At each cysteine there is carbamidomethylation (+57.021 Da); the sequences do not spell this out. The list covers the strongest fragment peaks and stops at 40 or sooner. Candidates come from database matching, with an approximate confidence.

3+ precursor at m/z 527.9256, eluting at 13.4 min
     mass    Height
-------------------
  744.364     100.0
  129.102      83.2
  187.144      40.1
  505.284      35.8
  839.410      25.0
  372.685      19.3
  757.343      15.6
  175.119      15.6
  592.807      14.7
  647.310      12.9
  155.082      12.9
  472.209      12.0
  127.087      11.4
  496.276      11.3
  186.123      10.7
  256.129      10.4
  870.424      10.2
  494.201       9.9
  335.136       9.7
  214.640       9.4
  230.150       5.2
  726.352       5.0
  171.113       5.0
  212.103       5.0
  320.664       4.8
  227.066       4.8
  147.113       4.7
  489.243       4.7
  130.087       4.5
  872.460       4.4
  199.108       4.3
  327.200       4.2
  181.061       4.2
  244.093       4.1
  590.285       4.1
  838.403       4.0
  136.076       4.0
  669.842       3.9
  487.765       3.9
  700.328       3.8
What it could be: {"QDGPGGPTKPGTQGER": "very high"}
Molecular formula: C64H104N22O25
Theoretical neutral mass: 1580.7543 Da
Precursor error: +0.4 ppm
Share of listed intensity explained: 41%
Cleavages seen: 8 of 15
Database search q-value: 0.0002
Source protein: 40S ribosomal protein S26 (DPMN_188718, A0A9D4IAB1)
Residues: 106-121
Taxon: Dreissena polymorpha
Precursor neutral mass: 1580.755 Da
Annotated peaks:
175.119  y1
489.243  y4
590.285  y5
647.310  y6
744.364  y7
372.685  y7^2+
872.460  y8
592.807  y12^2+
669.842  y14^2+
244.093  b2
838.403  b9
726.352  y7-18
227.066  b2-17
494.201  b6-18
212.103  GPG internal
256.129  GPT internal
327.200  PTK internal

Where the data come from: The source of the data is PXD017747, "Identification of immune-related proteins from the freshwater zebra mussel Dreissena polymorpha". Taxon: Dreissena polymorpha. Protease for the digest: trypsin. The spectra were recorded on Q Exactive HF.